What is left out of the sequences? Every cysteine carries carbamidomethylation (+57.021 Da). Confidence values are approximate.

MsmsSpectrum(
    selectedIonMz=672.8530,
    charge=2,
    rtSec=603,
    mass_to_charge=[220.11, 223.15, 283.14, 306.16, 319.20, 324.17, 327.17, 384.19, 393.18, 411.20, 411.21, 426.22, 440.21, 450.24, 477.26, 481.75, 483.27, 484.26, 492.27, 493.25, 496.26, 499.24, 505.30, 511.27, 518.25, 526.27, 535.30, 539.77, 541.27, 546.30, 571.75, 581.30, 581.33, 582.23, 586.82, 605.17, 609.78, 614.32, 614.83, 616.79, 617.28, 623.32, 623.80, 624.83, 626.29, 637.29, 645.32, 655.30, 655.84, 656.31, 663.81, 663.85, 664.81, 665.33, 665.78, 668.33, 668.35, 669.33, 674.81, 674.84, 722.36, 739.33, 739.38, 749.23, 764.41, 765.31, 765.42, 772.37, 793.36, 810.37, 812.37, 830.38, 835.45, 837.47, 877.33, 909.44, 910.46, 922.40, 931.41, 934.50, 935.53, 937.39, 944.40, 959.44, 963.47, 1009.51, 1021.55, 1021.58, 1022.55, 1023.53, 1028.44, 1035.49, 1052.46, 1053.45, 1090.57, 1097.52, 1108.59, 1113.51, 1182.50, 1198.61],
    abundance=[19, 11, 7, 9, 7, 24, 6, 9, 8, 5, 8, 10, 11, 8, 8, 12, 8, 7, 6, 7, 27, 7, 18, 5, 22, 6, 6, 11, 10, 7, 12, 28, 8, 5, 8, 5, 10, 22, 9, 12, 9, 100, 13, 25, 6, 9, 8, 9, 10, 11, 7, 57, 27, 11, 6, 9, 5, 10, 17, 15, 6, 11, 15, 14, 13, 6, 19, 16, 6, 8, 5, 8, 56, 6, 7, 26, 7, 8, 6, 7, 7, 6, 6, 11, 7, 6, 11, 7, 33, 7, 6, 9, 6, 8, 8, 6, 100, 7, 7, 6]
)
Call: VHSSVASATSVATK (99%)
Precursor mass error: -9.7 ppm; Matched intensity: 41%; Bonds covered: 11 of 13; Measured neutral mass: 1343.691 Da; Cleavage: one end was not made by the enzyme
Fragment assignments: 306.16 [b3-H2O], 319.20 [y3], 324.17 [b3], 393.18 [b4-H2O], 411.20 [b4], 492.27 [b5-H2O], 505.30 [y5], 511.27 [y11^2], 581.30 [b6], 614.32 [y13-H2O^2], 623.32 [y13^2], 663.85 [prec-H2O^2], 668.33 [b7], 739.38 [b8], 764.41 [y8], 835.45 [y9], 909.44 [b10-H2O], 1021.55 [y11], 1090.57 [y12-H2O], 1108.59 [y12], 1198.61 [b13]

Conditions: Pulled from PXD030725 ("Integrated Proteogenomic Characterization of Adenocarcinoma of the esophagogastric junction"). Organism of origin: Homo sapiens. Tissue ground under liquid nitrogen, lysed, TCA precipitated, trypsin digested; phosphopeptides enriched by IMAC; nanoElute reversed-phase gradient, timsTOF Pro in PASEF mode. Conditions of this sample: material: esophagogastric junction tissue. Proteins were subjected to digestion with trypsin.